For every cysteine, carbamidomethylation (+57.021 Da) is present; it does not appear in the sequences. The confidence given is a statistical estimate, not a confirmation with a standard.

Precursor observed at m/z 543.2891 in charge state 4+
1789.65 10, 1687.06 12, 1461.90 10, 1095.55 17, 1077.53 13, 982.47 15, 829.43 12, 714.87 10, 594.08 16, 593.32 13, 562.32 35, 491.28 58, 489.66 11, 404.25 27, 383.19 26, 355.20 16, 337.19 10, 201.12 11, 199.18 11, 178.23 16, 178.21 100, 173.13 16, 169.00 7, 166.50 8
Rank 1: EASLLDLK(+114.04)EHASSLASSGLK 0.60
Precursor neutral mass: 2169.127 Da
Annotated peaks: 404.25 (y4) | 491.28 (y5 +S) | 562.32 (y6 +A) | 714.87 (y13++) | 383.19 (b4-H2O) | 1095.55 (b9-H2O)

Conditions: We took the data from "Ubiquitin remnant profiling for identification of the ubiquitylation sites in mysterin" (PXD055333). The sample analysed here came from Homo sapiens. The sample: strain: HEK293T; material: cells; genotype: mysterin RING finger mutant (H4014N) overexpression; extract: K-ε-GG ubiquitin remnant peptide enrichment. The proteins underwent trypsin digestion. Instrument: Orbitrap Fusion Lumos (fragmentation by HCD).